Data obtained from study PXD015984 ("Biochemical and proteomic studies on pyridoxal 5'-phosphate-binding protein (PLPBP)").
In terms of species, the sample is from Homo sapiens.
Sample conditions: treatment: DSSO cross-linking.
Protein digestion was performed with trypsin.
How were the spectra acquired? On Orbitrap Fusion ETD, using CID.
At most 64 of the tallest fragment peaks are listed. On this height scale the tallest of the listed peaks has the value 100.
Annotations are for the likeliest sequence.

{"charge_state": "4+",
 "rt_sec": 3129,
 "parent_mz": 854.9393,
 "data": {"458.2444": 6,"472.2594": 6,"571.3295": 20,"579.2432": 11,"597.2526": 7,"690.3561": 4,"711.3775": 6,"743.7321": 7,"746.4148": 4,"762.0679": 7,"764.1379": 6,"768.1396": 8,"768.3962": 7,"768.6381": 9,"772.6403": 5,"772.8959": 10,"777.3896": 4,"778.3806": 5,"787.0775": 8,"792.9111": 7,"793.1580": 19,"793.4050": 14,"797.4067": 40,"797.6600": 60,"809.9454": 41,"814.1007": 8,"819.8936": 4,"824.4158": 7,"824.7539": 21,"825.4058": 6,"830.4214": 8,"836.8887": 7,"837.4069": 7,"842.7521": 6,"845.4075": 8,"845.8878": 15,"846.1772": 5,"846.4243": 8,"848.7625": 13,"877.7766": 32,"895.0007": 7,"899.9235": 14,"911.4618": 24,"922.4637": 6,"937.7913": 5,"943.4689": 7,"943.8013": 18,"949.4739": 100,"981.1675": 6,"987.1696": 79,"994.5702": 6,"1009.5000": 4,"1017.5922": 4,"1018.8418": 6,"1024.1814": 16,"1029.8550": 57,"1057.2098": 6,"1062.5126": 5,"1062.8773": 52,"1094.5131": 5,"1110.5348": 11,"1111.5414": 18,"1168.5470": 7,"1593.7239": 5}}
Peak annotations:
  458.2444 b4
  472.2594 internal MVQI
  571.3295 b5
  711.3775 y6
  743.7321 y20^3
  768.3962 b7-H2O
  772.6403 y28^4
  772.8959 y28^4 13C
  797.4067 y29^4
  797.6600 y29^4 13C
  809.9454 y15^2
  848.7625 y23^3
  877.7766 y24^3
  895.0007 y17^2
  899.9235 b16^2
  911.4618 y25^3
  949.4739 y26^3
  987.1696 y27^3
  994.5702 y9
  1029.8550 y28^3
  1062.8773 y29^3
Hits:
* VMVQINTSGEESK(+72.02)H(+15.99)GLPPSETIAIVEHINAK | 25%
* VM(+15.99)VQINTSGEESK(+72.02)HGLPPSETIAIVEHINAK | 5%
Same sequence; the site is what is uncertain.